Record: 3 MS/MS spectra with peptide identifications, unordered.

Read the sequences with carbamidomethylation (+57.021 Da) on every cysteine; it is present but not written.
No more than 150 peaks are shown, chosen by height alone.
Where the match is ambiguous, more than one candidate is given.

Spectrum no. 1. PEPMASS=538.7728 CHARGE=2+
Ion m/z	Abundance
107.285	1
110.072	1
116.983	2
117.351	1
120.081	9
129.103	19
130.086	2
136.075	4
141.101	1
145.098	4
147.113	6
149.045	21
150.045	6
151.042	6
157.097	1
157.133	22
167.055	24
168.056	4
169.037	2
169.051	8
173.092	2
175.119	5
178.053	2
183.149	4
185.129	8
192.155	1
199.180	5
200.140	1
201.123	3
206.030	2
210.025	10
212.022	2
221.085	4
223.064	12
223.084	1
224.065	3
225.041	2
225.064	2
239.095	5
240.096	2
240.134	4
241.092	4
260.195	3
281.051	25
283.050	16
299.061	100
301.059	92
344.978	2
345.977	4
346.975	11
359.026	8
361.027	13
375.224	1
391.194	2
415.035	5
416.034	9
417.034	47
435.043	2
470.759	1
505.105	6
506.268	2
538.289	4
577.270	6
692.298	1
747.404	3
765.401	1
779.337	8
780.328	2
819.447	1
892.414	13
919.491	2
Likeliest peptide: AILSDWESR - 90%
Mods: none
Molecular formula: C47H73N13O16
Calculated monoisotopic mass: 1075.5298 Da
Mass error: +1.1 ppm
Matched intensity: 11%
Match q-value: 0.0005
Observed mass: 1075.531 Da
Ion assignments: a2 = 157.13; y1 = 175.12; b2 = 185.13; y3 = 391.19; y4 = 577.27; y5 = 692.30; y6 = 779.34; y7 = 892.41

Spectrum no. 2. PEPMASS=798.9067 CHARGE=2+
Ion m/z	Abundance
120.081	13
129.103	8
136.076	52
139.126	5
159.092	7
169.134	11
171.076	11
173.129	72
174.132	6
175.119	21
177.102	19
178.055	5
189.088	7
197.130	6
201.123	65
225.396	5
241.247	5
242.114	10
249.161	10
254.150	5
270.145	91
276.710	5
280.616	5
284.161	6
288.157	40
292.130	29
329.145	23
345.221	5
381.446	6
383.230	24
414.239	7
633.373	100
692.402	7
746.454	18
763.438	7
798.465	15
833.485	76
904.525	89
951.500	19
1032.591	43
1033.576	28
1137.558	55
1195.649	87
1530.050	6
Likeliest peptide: TSASIGEGMASLFLGR - 90%
Mods: none
Molecular formula: C68H113N19O23S
Calculated monoisotopic mass: 1595.7977 Da
Mass error: +0.7 ppm
Matched intensity: 16%
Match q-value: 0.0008
Observed mass: 1595.799 Da
Ion assignments: imm(F) = 120.08; b2-H2O = 171.08; y1 = 175.12; b2 = 189.09; b3-H2O = 242.11; b4-H2O = 329.15; y3 = 345.22; y6 = 692.40; y7 = 763.44; y9 = 951.50; y11 = 1137.56

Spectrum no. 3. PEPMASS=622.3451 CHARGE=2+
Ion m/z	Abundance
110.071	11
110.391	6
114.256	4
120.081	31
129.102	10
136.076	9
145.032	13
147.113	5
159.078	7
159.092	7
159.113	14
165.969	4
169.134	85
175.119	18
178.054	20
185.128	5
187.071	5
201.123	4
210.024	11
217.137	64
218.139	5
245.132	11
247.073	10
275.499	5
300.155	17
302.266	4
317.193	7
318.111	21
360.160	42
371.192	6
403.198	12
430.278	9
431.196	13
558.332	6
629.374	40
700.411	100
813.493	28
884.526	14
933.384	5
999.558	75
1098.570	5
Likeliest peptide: LMDAIAAQLAAR - 99%
Mods: none
Molecular formula: C53H94N16O16S
Calculated monoisotopic mass: 1242.6754 Da
Mass error: +0.2 ppm
Matched intensity: 67%
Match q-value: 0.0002
Observed mass: 1242.676 Da
Ion assignments: DA-CO internal = 159.08; y1 = 175.12; AI internal = 185.13; DA internal = 187.07; a2 = 217.14; a2 isotope = 218.14; b2 = 245.13; MD internal = 247.07; DAI internal = 300.16; y3 = 317.19; MDA internal = 318.11; b3 = 360.16; DAIA internal = 371.19; a4 = 403.20; y4 = 430.28; b4 = 431.20; y5 = 558.33; y6 = 629.37; y7 = 700.41; y8 = 813.49; y9 = 884.53; y10 = 999.56

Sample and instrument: The protease used was trypsin. Tandem mass spectra were obtained on Orbitrap Fusion. Fragments with a clear isotope pattern were recalculated as singly charged ions.